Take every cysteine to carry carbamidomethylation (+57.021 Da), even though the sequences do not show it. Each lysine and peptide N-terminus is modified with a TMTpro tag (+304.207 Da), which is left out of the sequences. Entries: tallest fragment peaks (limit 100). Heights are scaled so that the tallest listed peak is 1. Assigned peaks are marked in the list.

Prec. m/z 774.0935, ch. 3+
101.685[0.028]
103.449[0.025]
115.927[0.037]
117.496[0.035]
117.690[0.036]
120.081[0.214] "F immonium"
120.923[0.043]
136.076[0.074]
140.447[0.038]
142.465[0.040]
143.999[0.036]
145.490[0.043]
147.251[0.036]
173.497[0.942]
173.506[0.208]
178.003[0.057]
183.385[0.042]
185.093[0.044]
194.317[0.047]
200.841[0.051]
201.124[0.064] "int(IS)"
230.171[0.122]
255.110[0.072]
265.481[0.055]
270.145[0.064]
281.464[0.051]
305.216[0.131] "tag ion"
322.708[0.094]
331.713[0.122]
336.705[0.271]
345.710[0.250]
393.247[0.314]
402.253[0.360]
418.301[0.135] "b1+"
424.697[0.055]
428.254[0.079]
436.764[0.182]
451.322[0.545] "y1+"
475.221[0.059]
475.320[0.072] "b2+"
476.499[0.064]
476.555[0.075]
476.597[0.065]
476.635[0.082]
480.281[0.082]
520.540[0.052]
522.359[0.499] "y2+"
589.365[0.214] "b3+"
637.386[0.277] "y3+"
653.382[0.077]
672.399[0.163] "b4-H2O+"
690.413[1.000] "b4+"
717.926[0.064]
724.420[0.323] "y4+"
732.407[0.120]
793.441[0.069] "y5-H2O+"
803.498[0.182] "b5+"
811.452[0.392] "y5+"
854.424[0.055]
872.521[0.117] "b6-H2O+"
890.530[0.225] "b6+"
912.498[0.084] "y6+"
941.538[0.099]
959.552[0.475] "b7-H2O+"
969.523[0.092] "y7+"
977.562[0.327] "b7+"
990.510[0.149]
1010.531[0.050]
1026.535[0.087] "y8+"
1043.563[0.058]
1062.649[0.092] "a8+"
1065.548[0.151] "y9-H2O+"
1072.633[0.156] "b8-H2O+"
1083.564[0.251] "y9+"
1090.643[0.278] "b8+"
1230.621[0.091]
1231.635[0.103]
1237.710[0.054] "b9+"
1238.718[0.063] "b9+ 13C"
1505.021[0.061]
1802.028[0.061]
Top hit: LGNTISSLFGGGTSSDAK - 99%
PTMs: only the fixed ones; Molecular formula: C88[13C]14H168N22[15N]4O34; Monoisotopic mass: 2319.2567 Da; Precursor error: +0.8 ppm; Explained intensity: 55%; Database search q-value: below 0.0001; Precursor neutral mass: 2319.259 Da

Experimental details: organism=Mus musculus. Proteolysis: trypsin. Acquisition: HCD on Orbitrap Fusion.